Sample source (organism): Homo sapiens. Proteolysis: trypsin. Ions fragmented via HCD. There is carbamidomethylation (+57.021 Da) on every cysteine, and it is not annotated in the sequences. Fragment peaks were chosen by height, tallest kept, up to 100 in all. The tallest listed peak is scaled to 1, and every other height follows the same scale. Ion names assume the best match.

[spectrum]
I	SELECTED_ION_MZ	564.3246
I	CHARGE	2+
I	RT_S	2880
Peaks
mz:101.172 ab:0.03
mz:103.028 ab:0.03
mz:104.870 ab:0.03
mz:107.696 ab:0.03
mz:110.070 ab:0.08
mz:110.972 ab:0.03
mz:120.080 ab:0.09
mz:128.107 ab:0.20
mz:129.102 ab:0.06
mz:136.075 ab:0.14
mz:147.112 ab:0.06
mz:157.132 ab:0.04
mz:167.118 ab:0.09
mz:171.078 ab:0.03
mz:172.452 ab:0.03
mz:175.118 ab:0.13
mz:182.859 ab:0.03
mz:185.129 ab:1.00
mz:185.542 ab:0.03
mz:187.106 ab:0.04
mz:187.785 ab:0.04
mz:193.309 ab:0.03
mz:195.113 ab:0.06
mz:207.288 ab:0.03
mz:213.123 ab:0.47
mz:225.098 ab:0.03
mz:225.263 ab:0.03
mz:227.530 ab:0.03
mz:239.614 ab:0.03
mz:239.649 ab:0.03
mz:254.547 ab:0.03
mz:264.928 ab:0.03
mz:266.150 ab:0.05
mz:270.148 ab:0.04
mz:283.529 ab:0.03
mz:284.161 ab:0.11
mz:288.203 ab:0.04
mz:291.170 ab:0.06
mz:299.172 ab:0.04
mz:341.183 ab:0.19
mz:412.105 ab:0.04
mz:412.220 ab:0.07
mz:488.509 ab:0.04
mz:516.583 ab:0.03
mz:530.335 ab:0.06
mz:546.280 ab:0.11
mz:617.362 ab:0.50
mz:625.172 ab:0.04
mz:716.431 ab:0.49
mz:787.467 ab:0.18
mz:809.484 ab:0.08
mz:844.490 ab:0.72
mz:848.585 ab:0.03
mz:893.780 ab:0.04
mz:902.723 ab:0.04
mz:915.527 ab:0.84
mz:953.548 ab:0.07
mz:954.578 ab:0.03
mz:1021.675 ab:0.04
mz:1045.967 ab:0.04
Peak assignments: 175.118 -> y1, 288.203 -> y2, 530.335 -> y4, 617.362 -> y5, 716.431 -> y6, 787.467 -> y7, 844.490 -> y8, 915.527 -> y9, 213.123 -> b2, 284.161 -> b3, 341.183 -> b4, 412.220 -> b5, 195.113 -> b2-H2O, 266.150 -> b3-H2O, 185.129 -> a2, 299.172 -> internal AGAV
Interpretation: (ac)-GLAGAVSELLR
Match probability: 0.99
Elemental formula: C49H86N14O16 | Calculated monoisotopic mass: 1126.6346 Da | Share of listed intensity explained: 70% | Cleavages seen: 8 of 10 | From protein: Talin-1 (TLN1, Q9Y490) | Species: Homo sapiens | Stretches of unproven order: G1-L2, E8-L9